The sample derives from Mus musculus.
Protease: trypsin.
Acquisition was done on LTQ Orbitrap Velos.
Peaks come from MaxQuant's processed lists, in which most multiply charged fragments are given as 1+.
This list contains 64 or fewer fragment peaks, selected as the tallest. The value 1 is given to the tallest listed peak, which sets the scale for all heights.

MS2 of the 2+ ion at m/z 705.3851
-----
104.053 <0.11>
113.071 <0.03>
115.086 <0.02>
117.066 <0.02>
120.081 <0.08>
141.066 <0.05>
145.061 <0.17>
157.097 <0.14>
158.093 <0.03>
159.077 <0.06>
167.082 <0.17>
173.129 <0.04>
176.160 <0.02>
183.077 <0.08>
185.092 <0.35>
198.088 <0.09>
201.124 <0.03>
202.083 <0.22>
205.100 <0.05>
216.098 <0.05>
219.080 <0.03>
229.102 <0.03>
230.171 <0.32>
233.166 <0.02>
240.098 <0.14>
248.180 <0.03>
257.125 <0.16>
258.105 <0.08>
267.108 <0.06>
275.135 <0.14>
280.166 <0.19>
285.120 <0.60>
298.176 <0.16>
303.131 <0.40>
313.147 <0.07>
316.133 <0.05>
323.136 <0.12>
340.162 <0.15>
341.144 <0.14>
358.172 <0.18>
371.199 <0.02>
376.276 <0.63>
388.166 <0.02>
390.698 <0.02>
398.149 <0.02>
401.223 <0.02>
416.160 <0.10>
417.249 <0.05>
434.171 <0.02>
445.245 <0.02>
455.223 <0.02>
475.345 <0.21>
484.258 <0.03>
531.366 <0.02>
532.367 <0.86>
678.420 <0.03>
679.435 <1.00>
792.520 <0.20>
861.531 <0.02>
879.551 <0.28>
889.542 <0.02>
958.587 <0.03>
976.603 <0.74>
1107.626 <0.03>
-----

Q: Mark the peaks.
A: {"y1": 376.276, "y2": 475.345, "y3": 532.367, "y4": 679.435, "y5": 792.520, "y6": 879.551, "y7": 976.603, "b2": 145.061, "b3": 202.083, "b4": 303.131, "b5": 434.171, "y7-H2O": 958.587, "b4-H2O": 285.120, "b5-H2O": 416.160, "a2": 117.066, "a4": 275.135, "int GT-H2O": 141.066, "int GV": 157.097, "int GT": 159.077, "int PS-H2O": 167.082, "int SI-CO": 173.129, "int PS": 185.092, "int GGT-H2O": 198.088, "int SI": 201.124, "int GGT": 216.098, "int MP": 229.102, "int PSI-H2O": 280.166, "int PSI": 298.176, "int MPS": 316.133, "int IFGV": 417.249, "int PSIF": 445.245, "immonium M": 104.053, "immonium F": 120.081, "whole tag": 230.171}

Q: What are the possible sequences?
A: SGGTMPSIFGVK[TMT6plex] (99%)

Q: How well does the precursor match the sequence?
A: Calc. m/z 705.3866, error -2.2 ppm.

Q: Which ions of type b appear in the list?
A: b2, b3, b4 and b5.

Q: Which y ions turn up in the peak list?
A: y1, y2, y3, y4, y5, y6 and y7.